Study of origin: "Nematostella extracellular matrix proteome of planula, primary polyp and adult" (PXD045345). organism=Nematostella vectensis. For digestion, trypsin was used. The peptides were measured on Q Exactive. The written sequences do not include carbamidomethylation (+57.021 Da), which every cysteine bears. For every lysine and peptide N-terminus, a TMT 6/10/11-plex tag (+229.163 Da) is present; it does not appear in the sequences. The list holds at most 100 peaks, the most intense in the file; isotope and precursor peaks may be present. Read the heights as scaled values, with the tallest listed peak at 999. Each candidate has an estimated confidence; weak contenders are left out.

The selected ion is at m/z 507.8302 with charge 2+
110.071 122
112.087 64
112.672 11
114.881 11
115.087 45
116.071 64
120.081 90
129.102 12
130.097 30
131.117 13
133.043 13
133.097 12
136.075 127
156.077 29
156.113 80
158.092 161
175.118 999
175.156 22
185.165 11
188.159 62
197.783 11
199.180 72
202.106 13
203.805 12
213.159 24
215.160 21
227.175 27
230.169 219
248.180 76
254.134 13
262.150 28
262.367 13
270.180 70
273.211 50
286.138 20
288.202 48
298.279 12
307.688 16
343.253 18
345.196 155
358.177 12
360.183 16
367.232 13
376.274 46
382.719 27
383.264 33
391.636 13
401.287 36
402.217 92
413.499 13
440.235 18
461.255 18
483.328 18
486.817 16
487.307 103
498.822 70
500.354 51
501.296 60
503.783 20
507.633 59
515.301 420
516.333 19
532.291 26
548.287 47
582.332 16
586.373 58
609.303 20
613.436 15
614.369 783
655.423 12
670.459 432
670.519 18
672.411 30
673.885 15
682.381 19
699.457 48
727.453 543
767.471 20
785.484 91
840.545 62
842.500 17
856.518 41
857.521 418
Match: DGLVLLR [tentative, 55%]; or DGLLVLR [doubtful, 20%]
The peaks leave doubt about the order of one residue pair.
Precursor neutral mass: 1013.646 Da
Peak annotations for the leading candidate: 175.118 [y1], 614.369 [b4], 727.453 [b5], 670.459 [y6], 515.301 [b3], 230.169 [tag ion], 158.092 [y1-NH3], 345.196 [b1], 487.307 [a3], 402.217 [b2], 199.180 [internal LL-CO], 270.180 [internal GLV], 498.822 [precursor-H2O++], 112.087 [Imm-R-NH3], 586.373 [a4], 500.354 [y4], 288.202 [y2], 699.457 [a5], 401.287 [y3], 383.264 [internal GLVL], 227.175 [internal LL], 213.159 [internal LV], 483.328 [y4-NH3], 613.436 [y5], 185.165 [internal LV-CO]